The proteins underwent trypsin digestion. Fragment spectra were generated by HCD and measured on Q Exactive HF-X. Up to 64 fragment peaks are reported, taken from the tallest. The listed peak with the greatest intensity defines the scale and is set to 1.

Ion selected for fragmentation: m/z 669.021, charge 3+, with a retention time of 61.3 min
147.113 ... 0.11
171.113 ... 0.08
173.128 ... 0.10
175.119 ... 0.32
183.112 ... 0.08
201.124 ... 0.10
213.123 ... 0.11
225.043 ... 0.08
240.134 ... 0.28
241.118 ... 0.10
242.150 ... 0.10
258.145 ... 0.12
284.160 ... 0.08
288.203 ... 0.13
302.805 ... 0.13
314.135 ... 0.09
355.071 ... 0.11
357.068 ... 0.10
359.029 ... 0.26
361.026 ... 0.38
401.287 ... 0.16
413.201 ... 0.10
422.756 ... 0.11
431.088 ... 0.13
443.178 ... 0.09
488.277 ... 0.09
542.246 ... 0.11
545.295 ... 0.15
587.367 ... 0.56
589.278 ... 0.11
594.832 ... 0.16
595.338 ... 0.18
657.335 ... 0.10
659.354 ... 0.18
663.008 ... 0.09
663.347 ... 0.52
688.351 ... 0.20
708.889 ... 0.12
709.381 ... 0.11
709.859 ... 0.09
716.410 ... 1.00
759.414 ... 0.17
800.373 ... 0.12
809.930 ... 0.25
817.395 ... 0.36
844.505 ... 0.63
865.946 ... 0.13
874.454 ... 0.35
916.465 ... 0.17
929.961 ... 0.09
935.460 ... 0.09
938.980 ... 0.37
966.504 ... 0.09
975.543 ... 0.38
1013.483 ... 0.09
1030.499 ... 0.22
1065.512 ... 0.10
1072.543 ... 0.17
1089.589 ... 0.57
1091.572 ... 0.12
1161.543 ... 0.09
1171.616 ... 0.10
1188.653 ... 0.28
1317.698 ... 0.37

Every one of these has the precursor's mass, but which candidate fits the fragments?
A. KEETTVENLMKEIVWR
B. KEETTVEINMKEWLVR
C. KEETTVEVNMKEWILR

KEETTVEVNMKEWILR, listed as C. Matches (b and y ions) = 14 for A, 14 for B and 27 for C.

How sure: 99%
Annotation: y5 716.41; y6 844.51; y8 1089.59; y4 587.37; precursor-NH3^3 663.35; y7 975.54; y10 1317.70; y15^2 938.98; b7 817.40; y14^2 874.45; y1 175.12; b2-H2O 240.13; y9 1188.65; y13^2 809.93; b9 1030.50; b6 688.35; y9^2+i 595.34; y10^2 659.35; b8 916.47; y12^2 759.41; y3 401.29; y9^2 594.83; y8^2 545.30; y14-NH3^2 865.95; y2 288.20; b2 258.15; y11^2 708.89; b7-NH3 800.37; b5 589.28; y6^2 422.76; int TV-CO 173.13; int TV 201.12; b2-NH3 241.12; b10 1161.54; b9-NH3 1013.48; precursor-H2O^3 663.01; y7^2 488.28; int TV-H2O 183.11